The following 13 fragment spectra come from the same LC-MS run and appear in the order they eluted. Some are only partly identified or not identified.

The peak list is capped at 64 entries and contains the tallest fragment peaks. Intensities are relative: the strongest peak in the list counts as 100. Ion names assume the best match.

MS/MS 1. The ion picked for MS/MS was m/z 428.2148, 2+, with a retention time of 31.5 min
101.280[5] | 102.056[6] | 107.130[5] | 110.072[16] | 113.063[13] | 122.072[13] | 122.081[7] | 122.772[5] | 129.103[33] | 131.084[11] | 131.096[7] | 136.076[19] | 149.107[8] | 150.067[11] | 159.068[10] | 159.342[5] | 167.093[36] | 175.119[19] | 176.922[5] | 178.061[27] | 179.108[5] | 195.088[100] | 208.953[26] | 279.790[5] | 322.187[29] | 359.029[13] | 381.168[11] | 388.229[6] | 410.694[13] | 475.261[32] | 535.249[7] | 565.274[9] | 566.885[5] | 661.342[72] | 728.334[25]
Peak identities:
m/z 175.12: y1
m/z 388.23: y4
m/z 475.26: y5
m/z 661.34: y6
m/z 195.09: b2
m/z 381.17: b3
m/z 167.09: a2
m/z 110.07: imm. H
Best candidate: GHWSGVGR
Posterior probability: 98%
Competing matches: -
Modified residues: none
Theoretical neutral mass: 854.4147 Da
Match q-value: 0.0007

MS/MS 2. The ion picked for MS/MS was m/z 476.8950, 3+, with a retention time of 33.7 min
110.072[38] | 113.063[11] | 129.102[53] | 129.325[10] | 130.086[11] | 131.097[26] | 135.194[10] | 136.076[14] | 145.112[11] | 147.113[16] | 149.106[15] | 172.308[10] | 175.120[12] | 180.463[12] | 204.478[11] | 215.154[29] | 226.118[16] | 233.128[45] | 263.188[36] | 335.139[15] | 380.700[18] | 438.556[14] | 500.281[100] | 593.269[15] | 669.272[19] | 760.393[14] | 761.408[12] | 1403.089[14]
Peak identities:
m/z 175.12: y1
m/z 500.28: y4
m/z 760.39: y6
m/z 380.70: y6²⁺
m/z 593.27: y9²⁺
m/z 669.27: b5
m/z 335.14: b5²⁺
m/z 226.12: b2-H2O
m/z 110.07: imm. H
m/z 136.08: imm. Y
Best candidate: DKC[Carbamidomethyl]QHPYPVER
Posterior probability: 90%
Competing matches: -
Modified residues: carbamidomethylation on C3
Theoretical neutral mass: 1427.6616 Da
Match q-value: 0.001

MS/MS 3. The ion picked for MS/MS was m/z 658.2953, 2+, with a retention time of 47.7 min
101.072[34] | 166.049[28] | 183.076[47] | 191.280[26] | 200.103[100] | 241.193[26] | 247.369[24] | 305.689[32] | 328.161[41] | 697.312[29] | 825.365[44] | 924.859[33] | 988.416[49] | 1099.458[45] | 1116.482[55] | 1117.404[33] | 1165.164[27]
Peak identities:
m/z 697.31: y5
m/z 825.37: y6
m/z 988.42: y7
m/z 1116.48: y8
m/z 200.10: b2
m/z 328.16: b3
m/z 1099.46: y8-NH3
m/z 183.08: b2-NH3
m/z 101.07: imm. Q
Best candidate: AQQYQEEYEK
Posterior probability: 90%
Competing matches: -
Modified residues: none
Theoretical neutral mass: 1314.5728 Da
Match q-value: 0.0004

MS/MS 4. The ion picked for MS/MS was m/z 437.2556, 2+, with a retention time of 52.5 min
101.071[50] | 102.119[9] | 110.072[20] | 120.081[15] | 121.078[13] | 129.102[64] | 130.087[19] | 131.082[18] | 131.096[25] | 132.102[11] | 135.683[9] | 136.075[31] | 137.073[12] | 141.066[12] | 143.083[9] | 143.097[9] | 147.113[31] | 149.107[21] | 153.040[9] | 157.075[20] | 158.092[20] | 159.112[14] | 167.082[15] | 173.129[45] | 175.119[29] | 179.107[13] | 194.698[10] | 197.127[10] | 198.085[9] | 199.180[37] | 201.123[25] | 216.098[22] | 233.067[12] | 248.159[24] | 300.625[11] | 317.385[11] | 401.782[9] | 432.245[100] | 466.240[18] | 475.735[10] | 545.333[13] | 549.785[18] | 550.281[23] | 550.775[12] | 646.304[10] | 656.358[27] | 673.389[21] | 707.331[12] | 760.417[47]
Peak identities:
m/z 147.11: y1
m/z 248.16: y2
m/z 432.25: y4
m/z 545.33: y5
m/z 673.39: y6
m/z 760.42: y7
m/z 201.12: b2
m/z 129.10: y1-H2O
m/z 130.09: y1-NH3
m/z 656.36: y6-NH3
m/z 173.13: a2
m/z 101.07: imm. Q
Best candidate: LSQLPSTK
Posterior probability: 99%
Competing matches: -
Modified residues: none
Theoretical neutral mass: 872.4967 Da
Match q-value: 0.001
Taxon: Physcomitrium patens

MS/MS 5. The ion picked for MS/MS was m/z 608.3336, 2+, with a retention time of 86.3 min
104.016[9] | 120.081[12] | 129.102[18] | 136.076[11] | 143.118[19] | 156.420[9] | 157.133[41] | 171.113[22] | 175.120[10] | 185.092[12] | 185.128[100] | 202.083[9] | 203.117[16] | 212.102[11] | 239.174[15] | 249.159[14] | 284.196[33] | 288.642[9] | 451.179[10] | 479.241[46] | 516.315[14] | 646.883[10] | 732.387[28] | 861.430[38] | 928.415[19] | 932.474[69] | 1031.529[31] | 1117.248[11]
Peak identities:
m/z 516.32: y5
m/z 732.39: y7
m/z 861.43: y8
m/z 932.47: y9
m/z 1031.53: y10
m/z 185.13: b2
m/z 284.20: b3
m/z 129.10: y1-H2O
m/z 157.13: a2
m/z 143.12: internal-AV-CO
m/z 171.11: internal-AV
Best candidate: IAVAESEAANLK
Posterior probability: 90%
Competing matches: -
Modified residues: none
Theoretical neutral mass: 1214.6507 Da
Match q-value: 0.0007
Taxon: Physcomitrium patens

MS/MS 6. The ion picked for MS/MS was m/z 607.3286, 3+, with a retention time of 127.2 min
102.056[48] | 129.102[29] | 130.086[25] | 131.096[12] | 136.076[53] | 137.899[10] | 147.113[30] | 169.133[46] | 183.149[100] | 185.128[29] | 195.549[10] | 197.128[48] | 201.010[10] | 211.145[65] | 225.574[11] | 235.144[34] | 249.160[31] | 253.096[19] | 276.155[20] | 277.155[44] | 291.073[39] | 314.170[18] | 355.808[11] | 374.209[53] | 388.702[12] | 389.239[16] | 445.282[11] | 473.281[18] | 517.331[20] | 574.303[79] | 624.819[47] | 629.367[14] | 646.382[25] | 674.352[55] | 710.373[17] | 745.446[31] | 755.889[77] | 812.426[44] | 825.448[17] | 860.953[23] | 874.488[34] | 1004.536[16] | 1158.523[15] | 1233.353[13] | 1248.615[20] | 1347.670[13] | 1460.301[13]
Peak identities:
m/z 147.11: y1
m/z 276.16: y2
m/z 389.24: y3
m/z 517.33: y4
m/z 646.38: y5
m/z 745.45: y6
m/z 874.49: y7
m/z 624.82: y11²⁺
m/z 674.35: y12²⁺
m/z 755.89: y13²⁺
m/z 812.43: y14²⁺
m/z 860.95: y15²⁺
m/z 574.30: y15³⁺
m/z 197.13: b2
m/z 473.28: b4
m/z 629.37: b6
m/z 129.10: y1-H2O
m/z 130.09: y1-NH3
m/z 169.13: a2
m/z 445.28: a4
m/z 183.15: internal-PL-CO
m/z 211.15: internal-PL
m/z 249.16: internal-LY-CO
m/z 277.16: internal-LY
m/z 374.21: internal-PLY
m/z 102.06: imm. E
m/z 136.08: imm. Y
Best candidate: VPLYVGSTEEVEKLEK
Posterior probability: 99%
Competing matches: -
Modified residues: none
Theoretical neutral mass: 1818.9615 Da
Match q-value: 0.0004
Taxon: Physcomitrium patens

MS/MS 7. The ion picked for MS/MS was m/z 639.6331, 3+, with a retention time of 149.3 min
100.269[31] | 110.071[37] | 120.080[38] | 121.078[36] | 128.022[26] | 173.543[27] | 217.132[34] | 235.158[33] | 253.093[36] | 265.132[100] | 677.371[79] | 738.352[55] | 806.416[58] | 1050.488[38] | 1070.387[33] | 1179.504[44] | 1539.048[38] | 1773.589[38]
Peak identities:
m/z 677.37: y6
m/z 806.42: y7
m/z 1050.49: y9
m/z 1179.50: y10
m/z 253.09: b2
m/z 738.35: b7
m/z 110.07: imm. H
m/z 120.08: imm. F
Best candidate: HDPFAAVEDEEGNIFAR
Posterior probability: 90%
Competing matches: -
Modified residues: none
Theoretical neutral mass: 1915.8701 Da
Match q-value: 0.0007
Taxon: Physcomitrium patens

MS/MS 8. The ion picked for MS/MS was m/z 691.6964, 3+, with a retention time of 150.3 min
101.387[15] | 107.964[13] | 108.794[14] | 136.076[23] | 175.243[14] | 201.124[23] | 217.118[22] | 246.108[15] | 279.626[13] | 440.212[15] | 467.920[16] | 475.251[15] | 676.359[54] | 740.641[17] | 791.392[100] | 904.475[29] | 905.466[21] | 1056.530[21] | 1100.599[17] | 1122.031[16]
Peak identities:
m/z 676.36: y7
m/z 791.39: y8
m/z 904.48: y9
m/z 1056.53: b10
m/z 201.12: internal-VT
m/z 440.21: internal-PNEV
Best candidate: ITSPNEVTVDLLDGGSQTVK
Posterior probability: 60%
Competing matches: -

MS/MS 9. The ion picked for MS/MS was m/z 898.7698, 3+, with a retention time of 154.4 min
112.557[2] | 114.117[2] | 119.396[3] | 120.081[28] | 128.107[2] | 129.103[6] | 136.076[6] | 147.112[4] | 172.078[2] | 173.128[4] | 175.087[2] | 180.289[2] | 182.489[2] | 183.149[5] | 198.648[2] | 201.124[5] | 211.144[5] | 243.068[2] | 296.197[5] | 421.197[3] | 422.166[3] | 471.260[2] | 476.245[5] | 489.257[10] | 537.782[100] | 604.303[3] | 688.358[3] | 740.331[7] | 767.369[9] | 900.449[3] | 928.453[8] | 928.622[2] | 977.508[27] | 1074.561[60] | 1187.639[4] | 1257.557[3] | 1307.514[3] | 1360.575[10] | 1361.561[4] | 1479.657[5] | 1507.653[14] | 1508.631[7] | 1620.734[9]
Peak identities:
m/z 147.11: y1
m/z 476.25: y5
m/z 604.30: y6
m/z 767.37: y7
m/z 977.51: y9
m/z 489.26: y9²⁺
m/z 1074.56: y10
m/z 537.78: y10²⁺
m/z 1187.64: y11
m/z 201.12: b2
m/z 928.45: b8
m/z 1360.58: b12
m/z 1507.65: b13
m/z 1620.73: b14
m/z 129.10: y1-H2O
m/z 296.20: b3-H2O
m/z 173.13: a2
m/z 1479.66: a13
m/z 183.15: internal-LP-CO
m/z 211.14: internal-LP
m/z 471.26: internal-PPIY
m/z 120.08: imm. F
m/z 136.08: imm. Y
Best candidate: VTLYQDAHMEDGFLPPIYQSGGQK
Posterior probability: 90%
Competing matches: -
Modified residues: none
Theoretical neutral mass: 2693.2796 Da
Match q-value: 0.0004
Taxon: Physcomitrium patens

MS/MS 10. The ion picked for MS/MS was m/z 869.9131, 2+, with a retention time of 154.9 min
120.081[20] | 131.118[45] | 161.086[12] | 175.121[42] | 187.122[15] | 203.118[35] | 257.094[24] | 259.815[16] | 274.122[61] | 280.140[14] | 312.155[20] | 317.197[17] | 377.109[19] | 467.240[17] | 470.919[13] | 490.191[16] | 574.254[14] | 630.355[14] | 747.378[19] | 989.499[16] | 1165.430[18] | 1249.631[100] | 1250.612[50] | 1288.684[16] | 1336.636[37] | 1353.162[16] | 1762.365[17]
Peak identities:
m/z 175.12: y1
m/z 747.38: y6
m/z 989.50: y8
m/z 1249.63: y10
m/z 1336.64: y11
m/z 274.12: b2
m/z 490.19: b4
m/z 377.11: internal-C[Carbamidomethyl]ES
Best candidate: LC[Carbamidomethyl]ESPYLESIDWAR
Posterior probability: 90%
Competing matches: -
Modified residues: carbamidomethylation on C2
Theoretical neutral mass: 1737.8032 Da
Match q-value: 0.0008
Taxon: Physcomitrium patens

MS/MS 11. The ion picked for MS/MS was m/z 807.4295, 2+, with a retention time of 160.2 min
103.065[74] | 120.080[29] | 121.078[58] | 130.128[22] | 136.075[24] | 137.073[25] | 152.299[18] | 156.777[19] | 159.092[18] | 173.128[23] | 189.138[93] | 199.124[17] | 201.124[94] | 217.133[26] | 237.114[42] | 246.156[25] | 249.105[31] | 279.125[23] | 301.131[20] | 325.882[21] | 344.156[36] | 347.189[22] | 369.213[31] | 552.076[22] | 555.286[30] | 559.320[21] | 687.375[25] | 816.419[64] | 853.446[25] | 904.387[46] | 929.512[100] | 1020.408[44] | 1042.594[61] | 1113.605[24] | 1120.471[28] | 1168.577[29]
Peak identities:
m/z 246.16: y2
m/z 559.32: y5
m/z 687.38: y6
m/z 816.42: y7
m/z 929.51: y8
m/z 1042.59: y9
m/z 201.12: a2
m/z 344.16: internal-TNQ
Best candidate: DITNQLLEQAEIAR
Posterior probability: 90%
Competing matches: -
Modified residues: none
Theoretical neutral mass: 1612.8420 Da
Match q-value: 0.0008
Taxon: Physcomitrium patens

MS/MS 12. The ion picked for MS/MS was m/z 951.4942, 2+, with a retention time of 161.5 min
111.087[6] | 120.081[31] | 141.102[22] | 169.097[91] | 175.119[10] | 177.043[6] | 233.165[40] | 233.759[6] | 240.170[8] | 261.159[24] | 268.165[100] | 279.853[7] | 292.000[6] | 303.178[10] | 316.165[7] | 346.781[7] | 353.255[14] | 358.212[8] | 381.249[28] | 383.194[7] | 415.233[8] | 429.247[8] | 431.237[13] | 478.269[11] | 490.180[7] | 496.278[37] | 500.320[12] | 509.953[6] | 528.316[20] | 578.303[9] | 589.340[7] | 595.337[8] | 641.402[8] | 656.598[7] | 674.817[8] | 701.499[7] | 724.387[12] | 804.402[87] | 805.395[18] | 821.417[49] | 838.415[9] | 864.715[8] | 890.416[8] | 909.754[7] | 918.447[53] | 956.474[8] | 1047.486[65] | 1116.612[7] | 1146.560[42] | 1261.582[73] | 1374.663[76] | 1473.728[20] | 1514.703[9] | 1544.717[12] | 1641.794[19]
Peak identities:
m/z 175.12: y1
m/z 303.18: y2
m/z 431.24: y3
m/z 578.30: y4
m/z 804.40: y6
m/z 918.45: y7
m/z 1047.49: y8
m/z 1146.56: y9
m/z 1261.58: y10
m/z 1374.66: y11
m/z 1473.73: y12
m/z 821.42: y14²⁺
m/z 261.16: b2
m/z 358.21: b3
m/z 429.25: b4
m/z 528.32: b5
m/z 641.40: b6
m/z 233.17: a2
m/z 500.32: a5
m/z 141.10: internal-PA-CO
m/z 169.10: internal-PA
m/z 268.17: internal-PAV
m/z 316.17: internal-FPA
m/z 381.25: internal-PAVL
m/z 415.23: internal-FPAV
m/z 496.28: internal-PAVLD
m/z 120.08: imm. F
Best candidate: IFPAVLDVENPEFQQR
Posterior probability: 99%
Competing matches: -
Modified residues: none
Theoretical neutral mass: 1900.9683 Da
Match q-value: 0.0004
Taxon: Physcomitrium patens

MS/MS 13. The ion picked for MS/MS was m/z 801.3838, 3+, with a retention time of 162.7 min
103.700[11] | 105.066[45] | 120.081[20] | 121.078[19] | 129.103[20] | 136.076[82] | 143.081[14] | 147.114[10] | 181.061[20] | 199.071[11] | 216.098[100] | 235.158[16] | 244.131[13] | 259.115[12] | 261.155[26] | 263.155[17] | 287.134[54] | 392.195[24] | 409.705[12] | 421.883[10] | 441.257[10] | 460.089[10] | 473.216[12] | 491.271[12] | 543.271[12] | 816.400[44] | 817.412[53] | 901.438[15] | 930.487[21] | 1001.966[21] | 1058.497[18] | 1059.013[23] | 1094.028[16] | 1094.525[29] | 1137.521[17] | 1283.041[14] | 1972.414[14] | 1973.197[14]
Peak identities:
m/z 147.11: y1
m/z 261.16: y2
m/z 392.20: y3
m/z 491.27: y4
m/z 1001.97: y16²⁺
m/z 1058.50: y17²⁺
m/z 1094.03: y18²⁺
m/z 216.10: b2
m/z 287.13: b3
m/z 129.10: y1-H2O
m/z 244.13: y2-NH3
m/z 199.07: b2-NH3
m/z 120.08: imm. F
m/z 136.08: imm. Y
m/z 1094.53: y18²⁺ isotope
Best candidate: SQALSDFYDQWKEEALVMNK
Posterior probability: 90%
Competing matches: -
Modified residues: none
Theoretical neutral mass: 2401.1260 Da
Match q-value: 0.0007
Taxon: Physcomitrium patens

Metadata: The material is from Physcomitrium patens. Protease: trypsin. Acquisition details: instrument Q Exactive, fragmentation HCD.